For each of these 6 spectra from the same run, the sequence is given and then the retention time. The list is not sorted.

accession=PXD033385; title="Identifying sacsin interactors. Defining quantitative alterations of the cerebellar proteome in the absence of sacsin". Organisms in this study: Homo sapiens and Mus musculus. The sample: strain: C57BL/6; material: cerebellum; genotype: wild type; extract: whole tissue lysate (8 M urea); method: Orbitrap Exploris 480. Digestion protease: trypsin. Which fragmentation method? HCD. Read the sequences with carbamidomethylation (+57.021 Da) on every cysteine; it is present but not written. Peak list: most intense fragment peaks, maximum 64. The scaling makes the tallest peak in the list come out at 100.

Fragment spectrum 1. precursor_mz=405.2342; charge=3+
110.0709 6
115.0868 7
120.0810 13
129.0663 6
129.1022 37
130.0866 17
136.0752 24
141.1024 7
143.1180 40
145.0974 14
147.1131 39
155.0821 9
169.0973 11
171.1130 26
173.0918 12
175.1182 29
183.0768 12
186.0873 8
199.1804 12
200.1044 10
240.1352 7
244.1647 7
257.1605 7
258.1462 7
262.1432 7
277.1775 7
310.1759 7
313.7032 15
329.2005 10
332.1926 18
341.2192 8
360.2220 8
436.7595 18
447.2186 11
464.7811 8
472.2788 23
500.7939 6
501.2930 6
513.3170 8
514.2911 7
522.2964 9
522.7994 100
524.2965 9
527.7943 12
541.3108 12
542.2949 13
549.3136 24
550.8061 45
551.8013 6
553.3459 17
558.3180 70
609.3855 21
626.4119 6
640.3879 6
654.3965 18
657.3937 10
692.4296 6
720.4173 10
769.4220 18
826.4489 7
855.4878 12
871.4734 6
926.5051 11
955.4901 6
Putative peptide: LGDRVLLDGQK, 0.99
Peak annotations: 129.1022 y1-H2O, 130.0866 y1-NH3, 143.1180 a2, 147.1131 y1, 171.1130 b2, 257.1605 y2-H2O, 258.1462 a3, 332.1926 y3, 447.2186 y4, 464.7811 y8++, 513.3170 a5, 522.2964 y9++, 541.3108 b5, 542.2949 y5-H2O, 550.8061 y10++, 654.3965 b6
RT (min): 27.3

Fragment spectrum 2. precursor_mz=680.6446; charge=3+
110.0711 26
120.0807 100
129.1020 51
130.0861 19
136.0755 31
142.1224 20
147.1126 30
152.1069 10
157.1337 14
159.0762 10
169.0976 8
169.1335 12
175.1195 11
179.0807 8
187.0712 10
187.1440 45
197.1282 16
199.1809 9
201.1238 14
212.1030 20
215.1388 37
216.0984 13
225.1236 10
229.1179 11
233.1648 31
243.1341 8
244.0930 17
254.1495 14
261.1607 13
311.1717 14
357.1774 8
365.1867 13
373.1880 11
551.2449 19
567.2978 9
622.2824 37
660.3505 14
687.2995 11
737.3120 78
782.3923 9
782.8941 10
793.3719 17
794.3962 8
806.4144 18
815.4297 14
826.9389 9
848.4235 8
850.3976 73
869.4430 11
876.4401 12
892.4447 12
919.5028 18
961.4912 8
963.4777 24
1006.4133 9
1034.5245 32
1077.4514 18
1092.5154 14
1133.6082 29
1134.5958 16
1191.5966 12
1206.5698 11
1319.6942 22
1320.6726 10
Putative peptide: ELGGESNFGDALLDAGESMK, 0.99
Peak annotations: 120.0807 imm(F), 129.1020 y1-H2O, 130.0861 y1-NH3, 147.1126 y1, 159.0762 int. GE-CO, 187.0712 int. GE, 201.1238 int. LD-CO, 215.1388 a2, 225.1236 b2-H2O, 229.1179 int. LD, 243.1341 b2, 244.0930 int. GGE, 357.1774 b4, 365.1867 y3, 551.2449 y5, 622.2824 y6, 687.2995 b7, 737.3120 y7, 850.3976 y8, 963.4777 y9, 1006.4133 b10, 1034.5245 y10, 1077.4514 b11, 1206.5698 y12
RT (min): 69.4

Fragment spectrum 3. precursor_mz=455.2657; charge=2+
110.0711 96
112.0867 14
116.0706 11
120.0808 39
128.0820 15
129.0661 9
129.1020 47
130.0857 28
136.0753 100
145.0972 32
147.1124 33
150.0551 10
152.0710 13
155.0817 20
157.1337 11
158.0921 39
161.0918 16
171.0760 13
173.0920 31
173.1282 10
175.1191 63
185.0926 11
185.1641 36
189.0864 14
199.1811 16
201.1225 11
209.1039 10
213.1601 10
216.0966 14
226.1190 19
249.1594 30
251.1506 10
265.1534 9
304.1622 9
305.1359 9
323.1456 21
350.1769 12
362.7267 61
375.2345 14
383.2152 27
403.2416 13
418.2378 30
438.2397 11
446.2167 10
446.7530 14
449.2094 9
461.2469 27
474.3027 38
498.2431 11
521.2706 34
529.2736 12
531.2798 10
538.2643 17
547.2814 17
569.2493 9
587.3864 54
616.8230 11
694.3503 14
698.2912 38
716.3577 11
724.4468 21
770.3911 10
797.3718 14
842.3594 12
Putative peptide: NAHLVSLR, 0.99
Peak annotations: 110.0711 imm(H), 112.0867 imm(R-NH3), 158.0921 a2, 175.1191 y1, 305.1359 b3-H2O, 323.1456 b3, 362.7267 y6++, 375.2345 y3, 446.7530 precursor-NH3++, 474.3027 y4, 587.3864 y5, 724.4468 y6
RT (min): 22.0

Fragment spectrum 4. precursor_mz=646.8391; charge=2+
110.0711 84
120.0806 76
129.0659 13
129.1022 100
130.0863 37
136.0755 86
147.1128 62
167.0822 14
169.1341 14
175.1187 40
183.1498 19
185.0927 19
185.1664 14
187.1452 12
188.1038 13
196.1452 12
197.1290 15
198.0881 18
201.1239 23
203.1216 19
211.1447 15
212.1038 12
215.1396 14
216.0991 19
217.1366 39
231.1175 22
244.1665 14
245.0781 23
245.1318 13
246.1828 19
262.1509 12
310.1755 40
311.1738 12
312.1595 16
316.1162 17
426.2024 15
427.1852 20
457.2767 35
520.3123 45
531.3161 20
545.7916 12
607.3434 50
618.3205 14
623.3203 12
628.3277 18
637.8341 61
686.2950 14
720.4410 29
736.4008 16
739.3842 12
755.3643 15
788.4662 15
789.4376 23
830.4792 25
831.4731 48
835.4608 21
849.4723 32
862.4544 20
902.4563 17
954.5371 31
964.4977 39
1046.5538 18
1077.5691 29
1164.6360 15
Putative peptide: QSLDELSPIYK, 0.99
Peak annotations: 129.1022 y1-H2O, 130.0863 y1-NH3, 136.0755 imm(Y), 147.1128 y1, 167.0822 int. SP-H2O, 183.1498 int. PI-CO, 185.0927 int. SP, 188.1038 a2, 198.0881 b2-H2O, 201.1239 int. SL, 211.1447 int. PI, 216.0991 b2, 245.0781 int. DE, 310.1755 y2, 311.1738 b3-H2O, 312.1595 b3-NH3, 426.2024 b4-H2O, 427.1852 b4-NH3, 520.3123 y4, 607.3434 y5, 637.8341 precursor-H2O++, 755.3643 b7-H2O, 849.4723 y7, 964.4977 y8, 1077.5691 y9
RT (min): 47.7

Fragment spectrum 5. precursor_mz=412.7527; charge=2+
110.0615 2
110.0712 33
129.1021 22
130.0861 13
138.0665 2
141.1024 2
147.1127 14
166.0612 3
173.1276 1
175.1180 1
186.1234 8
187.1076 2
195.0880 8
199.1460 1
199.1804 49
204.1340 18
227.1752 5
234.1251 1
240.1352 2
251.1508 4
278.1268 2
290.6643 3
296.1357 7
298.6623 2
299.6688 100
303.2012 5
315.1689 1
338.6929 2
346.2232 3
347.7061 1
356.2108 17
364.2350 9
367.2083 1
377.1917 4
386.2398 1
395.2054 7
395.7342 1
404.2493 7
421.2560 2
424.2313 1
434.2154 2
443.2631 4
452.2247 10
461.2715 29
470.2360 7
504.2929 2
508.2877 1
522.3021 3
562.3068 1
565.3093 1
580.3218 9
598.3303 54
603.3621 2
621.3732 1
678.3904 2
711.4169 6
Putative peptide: LIHGTVGK, 0.99
Peak annotations: 110.0712 imm(H), 129.1021 y1-H2O, 130.0861 y1-NH3, 147.1127 y1, 186.1234 y2-H2O, 187.1076 y2-NH3, 195.0880 int. HG, 199.1804 a2, 204.1340 y2, 227.1752 b2, 251.1508 int. IH, 278.1268 int. HGT-H2O, 290.6643 y6-H2O++, 296.1357 int. HGT, 299.6688 y6++, 303.2012 y3, 315.1689 int. GTVG, 346.2232 b3-H2O, 356.2108 y7++, 364.2350 b3, 386.2398 y4-H2O, 395.2054 int. HGTV, 404.2493 y4, 421.2560 b4, 443.2631 y5-H2O, 461.2715 y5, 504.2929 b5-H2O, 522.3021 b5, 580.3218 y6-H2O, 598.3303 y6, 603.3621 b6-H2O, 621.3732 b6, 678.3904 b7, 711.4169 y7
RT (min): 13.8

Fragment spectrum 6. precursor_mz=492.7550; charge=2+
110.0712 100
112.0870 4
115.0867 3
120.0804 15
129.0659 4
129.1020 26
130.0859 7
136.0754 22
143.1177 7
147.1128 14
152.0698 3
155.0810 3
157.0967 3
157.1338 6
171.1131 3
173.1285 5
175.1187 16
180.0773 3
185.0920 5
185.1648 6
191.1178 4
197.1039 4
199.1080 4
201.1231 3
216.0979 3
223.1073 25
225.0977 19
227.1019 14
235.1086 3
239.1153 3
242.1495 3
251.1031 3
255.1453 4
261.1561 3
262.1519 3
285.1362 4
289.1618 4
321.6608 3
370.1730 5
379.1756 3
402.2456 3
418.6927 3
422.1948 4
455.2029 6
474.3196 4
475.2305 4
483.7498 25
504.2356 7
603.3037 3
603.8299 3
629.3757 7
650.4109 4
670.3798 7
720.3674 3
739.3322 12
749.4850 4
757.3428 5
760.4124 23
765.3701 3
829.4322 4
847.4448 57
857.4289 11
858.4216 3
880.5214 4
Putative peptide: HSMNILNR, 0.99
Peak annotations: 110.0712 imm(H), 112.0870 imm(R-NH3), 175.1187 y1, 197.1039 a2, 225.0977 b2, 289.1618 y2, 402.2456 y3, 483.7498 precursor-H2O++, 629.3757 y5, 760.4124 y6, 829.4322 y7-H2O, 847.4448 y7
RT (min): 23.3